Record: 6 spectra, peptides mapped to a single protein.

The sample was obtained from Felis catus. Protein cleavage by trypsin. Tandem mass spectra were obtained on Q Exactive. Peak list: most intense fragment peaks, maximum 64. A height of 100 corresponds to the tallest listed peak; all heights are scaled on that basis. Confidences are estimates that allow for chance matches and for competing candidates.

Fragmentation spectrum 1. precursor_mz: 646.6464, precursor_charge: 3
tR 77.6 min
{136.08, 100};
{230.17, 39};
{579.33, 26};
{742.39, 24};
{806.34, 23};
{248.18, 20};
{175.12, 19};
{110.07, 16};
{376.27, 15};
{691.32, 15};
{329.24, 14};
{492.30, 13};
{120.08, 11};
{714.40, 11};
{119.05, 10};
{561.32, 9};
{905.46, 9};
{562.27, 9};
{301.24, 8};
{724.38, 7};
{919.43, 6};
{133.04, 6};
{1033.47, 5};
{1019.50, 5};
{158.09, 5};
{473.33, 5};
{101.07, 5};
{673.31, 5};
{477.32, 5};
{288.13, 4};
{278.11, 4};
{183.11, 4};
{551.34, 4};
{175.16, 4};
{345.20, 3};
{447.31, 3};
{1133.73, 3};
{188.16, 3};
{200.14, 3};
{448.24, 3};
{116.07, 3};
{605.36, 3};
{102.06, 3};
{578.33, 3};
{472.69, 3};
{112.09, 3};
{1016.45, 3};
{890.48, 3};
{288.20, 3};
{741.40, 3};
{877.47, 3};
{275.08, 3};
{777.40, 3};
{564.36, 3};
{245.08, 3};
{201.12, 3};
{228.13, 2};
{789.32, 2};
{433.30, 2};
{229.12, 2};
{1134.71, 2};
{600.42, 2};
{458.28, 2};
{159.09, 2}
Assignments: E immonium at 102.06, R-NH3 immonium at 112.09, C(cam) immonium at 133.04, Y immonium at 136.08, y1-NH3+ at 158.09, y1+ at 175.12, int NL-CO at 200.14, int LD-CO at 201.12, int NL at 228.13, int LD at 229.12, whole tag at 230.17, int DE at 245.08, int NC(cam) at 275.08, int YN at 278.11, y2+ at 288.20, a1+ at 301.24, b1+ at 329.24, y3+ at 448.24, b2+ at 492.30, a3+ at 551.34, b3-H2O+ at 561.32, y4+ at 562.27, b3+ at 579.33, y5-H2O+ at 673.31, y5+ at 691.32, a4+ at 714.40, b4-H2O+ at 724.38, b4+ at 742.39, y6-NH3+ at 789.32, y6+ at 806.34, b5+ at 905.46, y7+ at 919.43, b6+ at 1019.50, y8+ at 1033.47
Match: (tmt)-VYSYYNLDENC(cam)IR [99%]

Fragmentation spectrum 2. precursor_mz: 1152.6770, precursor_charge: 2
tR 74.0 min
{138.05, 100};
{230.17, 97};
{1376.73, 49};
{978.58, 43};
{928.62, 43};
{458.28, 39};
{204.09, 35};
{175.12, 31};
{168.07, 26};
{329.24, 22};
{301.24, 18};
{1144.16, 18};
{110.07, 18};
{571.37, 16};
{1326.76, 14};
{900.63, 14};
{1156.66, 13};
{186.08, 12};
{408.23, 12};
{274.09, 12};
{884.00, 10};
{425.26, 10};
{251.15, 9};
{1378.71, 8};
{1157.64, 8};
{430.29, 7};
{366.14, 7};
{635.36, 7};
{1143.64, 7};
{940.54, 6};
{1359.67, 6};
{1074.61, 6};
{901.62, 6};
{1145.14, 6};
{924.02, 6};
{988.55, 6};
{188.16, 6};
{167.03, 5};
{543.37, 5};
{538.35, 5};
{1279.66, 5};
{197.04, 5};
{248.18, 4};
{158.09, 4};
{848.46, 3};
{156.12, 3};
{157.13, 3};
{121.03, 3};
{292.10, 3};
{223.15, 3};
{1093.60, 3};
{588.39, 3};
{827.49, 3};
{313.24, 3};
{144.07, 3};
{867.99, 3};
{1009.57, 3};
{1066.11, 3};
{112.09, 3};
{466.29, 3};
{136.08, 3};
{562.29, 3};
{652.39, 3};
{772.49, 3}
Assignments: H immonium at 110.07, R-NH3 immonium at 112.09, y1-NH3+ at 158.09, y1+ at 175.12, int IH-CO at 223.15, whole tag at 230.17, int IH at 251.15, a1+ at 301.24, b1+ at 329.24, y3-NH3+ at 408.23, y3+ at 425.26, a2+ at 430.29, b2+ at 458.28, y4+ at 538.35, a3+ at 543.37, b3+ at 571.37, y5-NH3+ at 635.36, y5+ at 652.39, b12++ at 884.00, a4+ at 900.63, y14++ at 924.02, b4+ at 928.62, b13++ at 940.54, y8+ at 978.58, y15++ at 988.55, y9+ at 1093.60, prec-NH3++ at 1144.16, y11+ at 1279.66, b8+ at 1326.76, y12+ at 1376.73
Match: (tmt)-VELK(tmt)PGEDLNVNIHLR [99%]

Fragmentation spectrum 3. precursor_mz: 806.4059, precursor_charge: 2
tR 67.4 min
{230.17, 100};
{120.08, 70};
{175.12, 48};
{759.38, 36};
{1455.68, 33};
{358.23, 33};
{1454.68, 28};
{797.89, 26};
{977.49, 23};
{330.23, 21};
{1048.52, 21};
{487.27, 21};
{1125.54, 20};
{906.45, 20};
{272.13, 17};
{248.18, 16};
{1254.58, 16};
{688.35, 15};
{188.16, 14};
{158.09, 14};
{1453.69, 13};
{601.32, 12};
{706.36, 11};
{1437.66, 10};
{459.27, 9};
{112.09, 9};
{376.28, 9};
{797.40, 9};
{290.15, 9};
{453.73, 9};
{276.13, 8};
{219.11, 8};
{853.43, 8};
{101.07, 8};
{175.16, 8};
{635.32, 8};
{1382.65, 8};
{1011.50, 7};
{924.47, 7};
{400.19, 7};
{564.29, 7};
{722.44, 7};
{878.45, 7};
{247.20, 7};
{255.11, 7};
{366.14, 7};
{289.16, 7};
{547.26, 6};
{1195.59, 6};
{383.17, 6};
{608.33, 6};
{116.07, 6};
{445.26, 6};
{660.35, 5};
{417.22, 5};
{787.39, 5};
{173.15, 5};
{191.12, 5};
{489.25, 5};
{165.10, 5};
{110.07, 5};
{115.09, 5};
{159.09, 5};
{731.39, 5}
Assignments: Q immonium at 101.07, R-NH3 immonium at 112.09, F immonium at 120.08, y1-NH3+ at 158.09, y1+ at 175.12, int AF-CO at 191.12, int AF at 219.11, whole tag at 230.17, y2-NH3+ at 272.13, int FQ at 276.13, y2+ at 289.16, int AFA at 290.15, a1+ at 330.23, b1+ at 358.23, y3-NH3+ at 400.19, y3+ at 417.22, a2+ at 459.27, b2+ at 487.27, y4-NH3+ at 547.26, y4+ at 564.29, b3+ at 601.32, y5+ at 635.32, a4+ at 660.35, b4+ at 688.35, y6+ at 706.36, a5+ at 731.39, b5+ at 759.38, prec-H2O++ at 797.40, prec-NH3++ at 797.89, y7+ at 853.43, a6+ at 878.45, b6+ at 906.45, y8+ at 924.47, b7+ at 977.49, y9+ at 1011.50, b8+ at 1048.52, y10+ at 1125.54, b9+ at 1195.59, y11+ at 1254.58
Match: (tmt)-QENSAFAAFQNR [99%]

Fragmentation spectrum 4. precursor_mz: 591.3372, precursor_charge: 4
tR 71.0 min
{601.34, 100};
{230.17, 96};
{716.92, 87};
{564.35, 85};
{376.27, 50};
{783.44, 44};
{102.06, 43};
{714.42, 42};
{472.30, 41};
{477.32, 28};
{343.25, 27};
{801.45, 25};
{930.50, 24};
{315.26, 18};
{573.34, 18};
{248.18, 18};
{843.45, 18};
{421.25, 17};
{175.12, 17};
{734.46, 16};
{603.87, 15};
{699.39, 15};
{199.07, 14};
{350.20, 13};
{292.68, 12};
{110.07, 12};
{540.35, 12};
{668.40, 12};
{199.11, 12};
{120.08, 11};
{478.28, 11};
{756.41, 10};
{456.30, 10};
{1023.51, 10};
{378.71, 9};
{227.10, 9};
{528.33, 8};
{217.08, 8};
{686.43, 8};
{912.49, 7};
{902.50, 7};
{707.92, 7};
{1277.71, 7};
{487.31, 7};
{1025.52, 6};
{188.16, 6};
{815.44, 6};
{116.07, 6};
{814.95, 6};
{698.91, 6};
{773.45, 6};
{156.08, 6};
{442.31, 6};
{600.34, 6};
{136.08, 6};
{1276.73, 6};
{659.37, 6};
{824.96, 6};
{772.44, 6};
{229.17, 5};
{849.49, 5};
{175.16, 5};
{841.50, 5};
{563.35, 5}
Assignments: E immonium at 102.06, int SE-H2O at 199.07, int EP-CO at 199.11, int SE at 217.08, int EP at 227.10, whole tag at 230.17, a1+ at 315.26, b1+ at 343.25, y1+ at 376.27, b2+ at 472.30, y2+ at 477.32, int EK(tmt) at 487.31, y3+ at 564.35, a3+ at 573.34, b3+ at 601.34, y7++ at 603.87, y8++ at 668.40, a4+ at 686.43, int PEK(tmt)D at 699.39, y9-H2O++ at 707.92, b4+ at 714.42, y9++ at 716.92, y5+ at 734.46, int PEK(tmt)DG at 756.41, y10-H2O++ at 772.44, a5+ at 773.45, b5-H2O+ at 783.44, b5+ at 801.45, b10++ at 814.95, y11++ at 824.96, b11++ at 843.45, y6+ at 849.49, a6+ at 902.50, b6-H2O+ at 912.49, b6+ at 930.50
Match: (tmt)-IEELSEPEK(tmt)DGISTK(tmt) [99%]

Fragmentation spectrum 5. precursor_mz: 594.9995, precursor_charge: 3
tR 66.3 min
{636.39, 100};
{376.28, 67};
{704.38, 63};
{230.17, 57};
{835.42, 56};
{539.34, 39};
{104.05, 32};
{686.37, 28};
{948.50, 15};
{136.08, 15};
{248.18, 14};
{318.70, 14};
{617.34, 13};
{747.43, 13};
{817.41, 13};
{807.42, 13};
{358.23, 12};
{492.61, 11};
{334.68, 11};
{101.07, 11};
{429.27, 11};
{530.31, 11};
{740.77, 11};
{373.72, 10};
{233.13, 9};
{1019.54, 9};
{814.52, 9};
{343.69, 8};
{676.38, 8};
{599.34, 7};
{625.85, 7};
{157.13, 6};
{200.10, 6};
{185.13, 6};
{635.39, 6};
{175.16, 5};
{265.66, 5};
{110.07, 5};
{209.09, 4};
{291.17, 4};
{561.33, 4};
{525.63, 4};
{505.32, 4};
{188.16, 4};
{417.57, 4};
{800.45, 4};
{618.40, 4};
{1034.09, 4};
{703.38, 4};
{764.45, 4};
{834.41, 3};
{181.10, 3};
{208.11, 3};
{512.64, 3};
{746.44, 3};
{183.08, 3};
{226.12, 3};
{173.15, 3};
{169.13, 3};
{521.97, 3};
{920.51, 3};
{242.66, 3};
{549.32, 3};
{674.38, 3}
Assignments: Q immonium at 101.07, M immonium at 104.05, Y immonium at 136.08, int LA-CO at 157.13, int LA at 185.13, int AQ at 200.10, int QP at 226.12, whole tag at 230.17, y3++ at 318.70, b1+ at 358.23, y1+ at 376.28, b2+ at 429.27, b3+ at 530.31, y2+ at 539.34, b4-H2O+ at 599.34, b4+ at 617.34, y3+ at 636.39, a5+ at 676.38, b5-H2O+ at 686.37, b5+ at 704.38, y4-H2O+ at 746.44, y4-NH3+ at 747.43, y4+ at 764.45, a6+ at 807.42, b6-H2O+ at 817.41, b6+ at 835.42, a7+ at 920.51, b7+ at 948.50, b8+ at 1019.54
Match: (tmt)-QATSSMLAQPYK(tmt) [99%]

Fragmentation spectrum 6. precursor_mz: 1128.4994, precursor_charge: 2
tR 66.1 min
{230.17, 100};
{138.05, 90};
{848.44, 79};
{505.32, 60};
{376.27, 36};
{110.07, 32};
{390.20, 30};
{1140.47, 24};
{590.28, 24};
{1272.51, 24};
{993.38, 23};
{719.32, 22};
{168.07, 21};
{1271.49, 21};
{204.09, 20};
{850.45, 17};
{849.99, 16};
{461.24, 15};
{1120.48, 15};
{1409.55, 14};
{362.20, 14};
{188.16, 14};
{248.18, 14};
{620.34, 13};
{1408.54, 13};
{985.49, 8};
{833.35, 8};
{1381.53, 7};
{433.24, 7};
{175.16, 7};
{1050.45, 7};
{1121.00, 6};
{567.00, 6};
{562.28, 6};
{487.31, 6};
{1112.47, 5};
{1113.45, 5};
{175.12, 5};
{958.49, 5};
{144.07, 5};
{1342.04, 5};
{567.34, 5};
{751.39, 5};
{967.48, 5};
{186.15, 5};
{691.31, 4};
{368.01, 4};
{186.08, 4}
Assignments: H immonium at 110.07, whole tag at 230.17, a1+ at 362.20, y1+ at 376.27, b1+ at 390.20, a2+ at 433.24, b2+ at 461.24, y2-H2O+ at 487.31, y2+ at 505.32, a3+ at 562.28, b3+ at 590.28, y3+ at 620.34, b4+ at 719.32, y4+ at 751.39, b5+ at 833.35, y5+ at 848.44, y6-H2O+ at 967.48, y6+ at 985.49, b6+ at 993.38, a7+ at 1112.47, b7+ at 1140.47, b8+ at 1271.49, b8+ iso1 at 1272.51, b9+ at 1408.54, b9+ iso1 at 1409.55
Match: (tmt)-C(cam)AEENC(cam)FMHPMDEK(tmt) [99%]

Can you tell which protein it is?
Complement C3 (C3, A0ABI8ASK7).